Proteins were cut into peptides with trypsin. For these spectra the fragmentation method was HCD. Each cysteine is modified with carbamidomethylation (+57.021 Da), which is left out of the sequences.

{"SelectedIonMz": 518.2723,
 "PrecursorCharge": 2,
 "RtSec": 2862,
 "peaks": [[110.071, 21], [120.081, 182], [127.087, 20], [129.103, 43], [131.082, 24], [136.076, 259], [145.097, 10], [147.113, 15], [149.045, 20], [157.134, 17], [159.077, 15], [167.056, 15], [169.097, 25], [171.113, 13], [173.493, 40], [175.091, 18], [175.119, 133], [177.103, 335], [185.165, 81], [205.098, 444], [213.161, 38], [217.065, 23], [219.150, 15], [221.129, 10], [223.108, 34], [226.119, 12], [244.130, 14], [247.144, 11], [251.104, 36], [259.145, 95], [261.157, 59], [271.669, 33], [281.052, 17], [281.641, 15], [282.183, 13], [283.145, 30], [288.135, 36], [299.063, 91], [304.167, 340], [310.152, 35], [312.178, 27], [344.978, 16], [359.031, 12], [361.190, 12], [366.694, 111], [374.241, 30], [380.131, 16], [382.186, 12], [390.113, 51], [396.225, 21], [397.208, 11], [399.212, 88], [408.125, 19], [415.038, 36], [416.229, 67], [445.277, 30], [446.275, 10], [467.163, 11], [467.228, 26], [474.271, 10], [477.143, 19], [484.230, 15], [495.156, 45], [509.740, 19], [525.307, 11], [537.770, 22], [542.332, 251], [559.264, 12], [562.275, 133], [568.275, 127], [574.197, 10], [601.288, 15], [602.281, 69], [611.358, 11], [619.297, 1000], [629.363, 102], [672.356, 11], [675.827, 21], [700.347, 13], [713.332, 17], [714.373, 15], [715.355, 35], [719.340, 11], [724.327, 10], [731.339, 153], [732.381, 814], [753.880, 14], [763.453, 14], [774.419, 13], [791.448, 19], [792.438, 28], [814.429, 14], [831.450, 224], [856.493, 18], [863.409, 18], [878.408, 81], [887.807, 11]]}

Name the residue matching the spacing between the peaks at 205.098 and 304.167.
Measured gap 99.069 versus residue mass 99.068: a match to valine (V).

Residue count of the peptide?
It has 9 residues.

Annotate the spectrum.
ion	m/z
y1	175.119
y2	312.178
y3	399.212
y4	562.275
y4++	281.641
y5	619.297
y5++	310.152
y6	732.381
y6++	366.694
y7	831.450
y7++	416.229
b2	205.098
b3	304.167
b5	474.271
y3-NH3	382.186
y5-H2O	601.288
y6-H2O	714.373
y6-NH3	715.355
y7-NH3	814.429
a2	177.103
a5	446.275
internal-LG	171.113
internal-VL-CO	185.165
internal-VL	213.161
internal-FV-CO	219.150
internal-YS-CO	223.108
internal-FV	247.144
internal-YS	251.104
imm H	110.071
imm F	120.081
imm Y	136.076

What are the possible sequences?
GFVLGYSHR
Certainty: secure

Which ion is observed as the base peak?
Assignment for m/z 619.297: y5, i.e. the last 5 residues (GYSHR), charge 1+.